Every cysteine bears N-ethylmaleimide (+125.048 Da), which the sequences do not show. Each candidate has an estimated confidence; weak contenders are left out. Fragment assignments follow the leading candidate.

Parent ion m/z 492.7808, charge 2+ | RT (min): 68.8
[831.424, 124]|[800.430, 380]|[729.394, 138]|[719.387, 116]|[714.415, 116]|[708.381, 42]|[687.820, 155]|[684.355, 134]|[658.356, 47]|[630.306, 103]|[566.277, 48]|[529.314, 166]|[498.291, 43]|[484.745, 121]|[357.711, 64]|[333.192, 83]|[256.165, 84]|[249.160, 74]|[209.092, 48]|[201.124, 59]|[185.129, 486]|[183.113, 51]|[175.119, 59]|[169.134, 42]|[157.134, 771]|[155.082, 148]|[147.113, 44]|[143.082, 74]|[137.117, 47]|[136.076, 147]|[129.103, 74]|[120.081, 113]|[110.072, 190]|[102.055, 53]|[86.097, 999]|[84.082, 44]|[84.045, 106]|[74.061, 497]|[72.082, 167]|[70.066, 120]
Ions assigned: 70.066 immonium P | 72.082 immonium V | 84.045 immonium E-18 | 84.082 immonium K-17 | 86.097 immonium L/I | 102.055 immonium E | 129.103 y1-18 | 143.082 internal AA | 147.113 y1 | 157.134 a2 | 185.129 b2 | 256.165 b3 | 333.192 y2 | 529.314 y4 | 658.356 y5 | 729.394 y6 | 800.430 y7
Leading candidate: ALAAEPVWK
Confidence: 99%
Monoisotopic mass: 983.5440 Da
Share of listed intensity explained: 60%
Cleavages seen: 6 of 8
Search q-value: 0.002
Protein: Protein sly1 homolog (Slh, Q24179)
Organism: Drosophila melanogaster

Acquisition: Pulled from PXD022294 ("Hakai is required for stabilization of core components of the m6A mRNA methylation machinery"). This sample is of Drosophila melanogaster origin. Recorded for this sample: strain: S2R+; material: cells; silac mix: Hakai knockdown (heavy) vs lacZ control knockdown (light), forward. Proteins were cut into peptides with trypsin. The peptide ions were fragmented by HCD; the mass spectrometer was Q Exactive Plus.